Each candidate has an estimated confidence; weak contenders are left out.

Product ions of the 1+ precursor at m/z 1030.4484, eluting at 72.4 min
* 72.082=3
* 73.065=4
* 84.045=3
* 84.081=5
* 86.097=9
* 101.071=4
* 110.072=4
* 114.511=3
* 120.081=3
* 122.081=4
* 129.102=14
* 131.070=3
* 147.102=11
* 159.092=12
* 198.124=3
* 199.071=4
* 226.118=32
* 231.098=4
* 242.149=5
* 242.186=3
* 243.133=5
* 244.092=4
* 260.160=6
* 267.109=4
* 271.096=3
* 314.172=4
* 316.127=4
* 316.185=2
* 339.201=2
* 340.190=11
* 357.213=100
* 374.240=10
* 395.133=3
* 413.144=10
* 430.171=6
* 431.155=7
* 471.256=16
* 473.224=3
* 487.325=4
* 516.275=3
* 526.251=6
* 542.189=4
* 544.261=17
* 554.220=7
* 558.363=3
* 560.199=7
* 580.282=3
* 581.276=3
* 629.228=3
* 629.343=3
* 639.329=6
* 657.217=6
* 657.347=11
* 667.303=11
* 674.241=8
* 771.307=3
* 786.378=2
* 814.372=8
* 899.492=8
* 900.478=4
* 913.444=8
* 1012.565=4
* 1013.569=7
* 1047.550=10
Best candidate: EDWENPQL, 0.99
Molecular formula: C45H63N11O17
Precursor error: +0.8 ppm
Matched intensity: 40%
Backbone bonds with an ion: 5 of 7
Species: Homo sapiens
Stretches of unproven order: E1-D2, Q7-L8
Assignments: 357.213: y3; 471.256: y4; 159.092: W immonium; 86.097: L/I immonium; 674.241: b5; 560.199: b4; 431.155: b3; 260.160: y2; 430.171: internal WEN; 657.217: b5-NH3; 242.149: y2-H2O; 542.189: b4-H2O; 101.071: Q immonium; 84.045: E-H2O immonium; 786.378: y6; 339.201: y3-H2O

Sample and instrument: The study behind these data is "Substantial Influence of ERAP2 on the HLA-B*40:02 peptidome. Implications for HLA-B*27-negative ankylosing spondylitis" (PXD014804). Source species: Homo sapiens. Conditions of this sample: strain: HMy2.C1R transfected with HLA-B*40:02; material: B lymphoblastoid cells; extract: HLA class I-bound peptides (W6/32 immunoaffinity, acid elution). No enzymatic digestion preceded the measurement of these peptides. Which instrument and fragmentation? Q Exactive and HCD.